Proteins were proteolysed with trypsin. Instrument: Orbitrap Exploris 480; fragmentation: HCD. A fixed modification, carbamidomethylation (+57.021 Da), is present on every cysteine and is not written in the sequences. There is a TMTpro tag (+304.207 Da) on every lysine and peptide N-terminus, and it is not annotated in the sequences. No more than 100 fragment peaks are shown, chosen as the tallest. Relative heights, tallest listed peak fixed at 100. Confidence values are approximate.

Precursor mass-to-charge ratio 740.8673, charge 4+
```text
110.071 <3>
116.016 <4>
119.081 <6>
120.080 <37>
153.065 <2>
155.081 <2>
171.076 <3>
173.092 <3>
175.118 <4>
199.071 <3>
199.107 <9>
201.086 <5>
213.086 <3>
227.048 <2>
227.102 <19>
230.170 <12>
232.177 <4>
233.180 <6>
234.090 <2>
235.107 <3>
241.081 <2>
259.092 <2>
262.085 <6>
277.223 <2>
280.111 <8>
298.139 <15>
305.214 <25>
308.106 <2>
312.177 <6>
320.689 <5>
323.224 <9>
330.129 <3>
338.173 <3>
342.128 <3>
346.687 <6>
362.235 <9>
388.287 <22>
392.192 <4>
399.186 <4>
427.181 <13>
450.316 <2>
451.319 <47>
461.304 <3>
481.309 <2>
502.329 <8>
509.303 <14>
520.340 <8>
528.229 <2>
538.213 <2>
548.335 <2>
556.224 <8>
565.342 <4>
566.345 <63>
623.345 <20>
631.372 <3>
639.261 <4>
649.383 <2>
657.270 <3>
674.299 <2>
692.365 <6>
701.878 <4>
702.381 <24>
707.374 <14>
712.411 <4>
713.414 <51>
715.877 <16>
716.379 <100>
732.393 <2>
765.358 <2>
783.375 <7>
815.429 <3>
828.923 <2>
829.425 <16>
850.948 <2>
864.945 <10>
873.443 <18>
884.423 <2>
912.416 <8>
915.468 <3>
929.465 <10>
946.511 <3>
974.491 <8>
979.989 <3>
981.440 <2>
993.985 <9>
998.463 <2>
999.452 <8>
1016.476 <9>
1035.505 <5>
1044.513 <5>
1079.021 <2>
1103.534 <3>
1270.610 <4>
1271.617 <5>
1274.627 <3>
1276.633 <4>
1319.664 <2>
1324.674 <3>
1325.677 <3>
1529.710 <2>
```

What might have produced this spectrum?
GFNCESKPEAEETCFDK, probability 99%

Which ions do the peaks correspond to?
y1: 451.319
y2: 566.345
y3: 713.414
y4: 873.443
y5: 974.491
y6: 1103.534
y10: 1529.710
y10 2+: 765.358
b1: 362.235
b2: 509.303
b3: 623.345
b4: 783.375
b5: 912.416
b6: 999.452
b7 2+: 716.379
b9 2+: 829.425
b10 2+: 864.945
b11 2+: 929.465
b12 2+: 993.985
b13 2+: 1044.513
y2-H2O: 548.335
b6-H2O: 981.440
b7-H2O 2+: 707.374
b13-H2O 2+: 1035.505
a2: 481.309
a5: 884.423
internal-EA-CO: 173.092
internal-PE-CO: 199.107
internal-EA: 201.086
internal-PE: 227.102
internal-TC-CO: 234.090
internal-EE-H2O: 241.081
internal-EE: 259.092
internal-TC: 262.085
internal-CF-CO: 280.111
internal-PEA: 298.139
internal-CF: 308.106
internal-EAE: 330.129
internal-PEAE: 427.181
internal-SK-H2O: 502.329
internal-SK: 520.340
internal-PEAEE: 556.224
internal-ESK-H2O: 631.372
internal-ESK: 649.383
internal-PEAEET: 657.270
F immonium: 120.080
cleaved tag: 305.214

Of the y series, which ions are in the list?
y1, y2, y3, y4, y5, y6 and y10.

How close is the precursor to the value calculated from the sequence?
Theory gives m/z 740.8701; the error is then -3.8 ppm.

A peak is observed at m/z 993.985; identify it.
Identity of m/z 993.985: b12 2+ - the first 12 residues (GFNCESKPEAEE), charge 2+.